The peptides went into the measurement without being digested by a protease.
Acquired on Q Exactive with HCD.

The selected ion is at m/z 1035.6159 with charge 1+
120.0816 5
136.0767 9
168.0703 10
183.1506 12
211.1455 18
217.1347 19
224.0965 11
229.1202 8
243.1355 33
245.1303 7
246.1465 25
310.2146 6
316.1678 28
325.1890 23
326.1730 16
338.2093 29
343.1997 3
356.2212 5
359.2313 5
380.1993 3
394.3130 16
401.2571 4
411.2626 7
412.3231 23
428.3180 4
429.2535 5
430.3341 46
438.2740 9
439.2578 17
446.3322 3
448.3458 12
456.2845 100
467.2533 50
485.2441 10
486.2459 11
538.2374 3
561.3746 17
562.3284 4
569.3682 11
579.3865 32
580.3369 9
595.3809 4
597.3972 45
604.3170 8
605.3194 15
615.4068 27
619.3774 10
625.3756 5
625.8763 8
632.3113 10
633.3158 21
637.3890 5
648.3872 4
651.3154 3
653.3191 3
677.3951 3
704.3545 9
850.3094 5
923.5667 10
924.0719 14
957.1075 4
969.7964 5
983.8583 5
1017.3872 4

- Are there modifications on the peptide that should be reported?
  Yes. Modification(s): cyclisation to pyroglutamate on the N-terminus.

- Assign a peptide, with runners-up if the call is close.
  [Gln->pyro-Glu]-QLLELPLNL (high)

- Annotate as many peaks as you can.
  456.2845 [y4]; 467.2533 [b4]; 338.2093 [b3]; 246.1465 [y2]; 325.1890 [internal PLN]; 439.2578 [y4-NH3]; 569.3682 [y5]; 580.3369 [b5]; 438.2740 [y4-H2O]; 310.2146 [a3]; 359.2313 [y3]; 356.2212 [internal LLE]; 562.3284 [b5-H2O]; 677.3951 [b6]